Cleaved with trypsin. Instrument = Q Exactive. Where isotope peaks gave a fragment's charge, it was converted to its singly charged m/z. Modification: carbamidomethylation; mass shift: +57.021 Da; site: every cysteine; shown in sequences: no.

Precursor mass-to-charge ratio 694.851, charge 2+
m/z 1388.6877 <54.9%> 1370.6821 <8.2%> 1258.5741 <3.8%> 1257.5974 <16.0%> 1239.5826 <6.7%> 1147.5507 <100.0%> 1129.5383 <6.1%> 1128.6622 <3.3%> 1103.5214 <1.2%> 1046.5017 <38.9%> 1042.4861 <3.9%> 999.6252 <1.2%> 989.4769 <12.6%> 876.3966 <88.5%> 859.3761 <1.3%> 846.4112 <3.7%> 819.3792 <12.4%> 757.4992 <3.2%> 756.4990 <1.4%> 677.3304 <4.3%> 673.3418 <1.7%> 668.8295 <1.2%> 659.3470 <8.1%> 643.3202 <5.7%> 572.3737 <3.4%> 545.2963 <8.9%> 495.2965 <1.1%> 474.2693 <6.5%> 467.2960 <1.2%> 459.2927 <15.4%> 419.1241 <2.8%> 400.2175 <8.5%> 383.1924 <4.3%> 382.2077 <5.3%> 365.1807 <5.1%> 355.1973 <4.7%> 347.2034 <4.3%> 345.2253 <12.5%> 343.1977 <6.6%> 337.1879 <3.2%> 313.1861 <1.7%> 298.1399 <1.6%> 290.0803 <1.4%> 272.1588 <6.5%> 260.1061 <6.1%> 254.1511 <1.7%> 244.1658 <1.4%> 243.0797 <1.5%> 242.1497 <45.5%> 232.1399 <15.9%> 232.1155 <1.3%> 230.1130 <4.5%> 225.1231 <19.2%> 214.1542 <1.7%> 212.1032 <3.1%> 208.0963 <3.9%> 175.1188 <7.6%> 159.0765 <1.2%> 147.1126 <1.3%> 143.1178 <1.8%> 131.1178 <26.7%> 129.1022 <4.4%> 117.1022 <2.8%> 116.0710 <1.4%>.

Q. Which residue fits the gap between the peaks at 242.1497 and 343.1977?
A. Between the peaks lies a gap of 101.0480, matching threonine (T), for which the residue mass is 101.0477.

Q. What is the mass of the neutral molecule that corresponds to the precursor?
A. It is 1387.687 Da, since (m/z − 1.00728) × 2 gives that value.

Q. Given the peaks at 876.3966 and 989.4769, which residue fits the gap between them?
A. Peak-to-peak difference 113.0803; matches leucine or isoleucine (L/I), residue mass 113.0841.

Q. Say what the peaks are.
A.
ion	m/z
y_11	1147.5507
y_8	876.3966
p	1388.6877
b_2	242.1497
y_10	1046.5017
b_2-NH3	225.1231
y_12-H2O	1257.5974
y_2	232.1399
y_9	989.4769
y_3	345.2253
y_7	819.3792
b_4	400.2175
y_6	659.3470
y_1	175.1188
b_3	343.1977
y_4	474.2693
internal TGI	272.1588
y_11-H2O	1129.5383
b_4-H2O	382.2077
internal QT	230.1130
b_4-NH3	383.1924
y_12-NH3	1258.5741
internal QT-H2O	212.1032
a_2	214.1542
internal TGI-H2O	254.1511
y_8-NH3	859.3761
internal TG	159.0765
b_5-H2O	495.2965

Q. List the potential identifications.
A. IQTGIGCNAEIGR, probability 99%

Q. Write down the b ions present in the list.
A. b2, b3 and b4.

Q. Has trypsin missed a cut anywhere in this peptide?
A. No.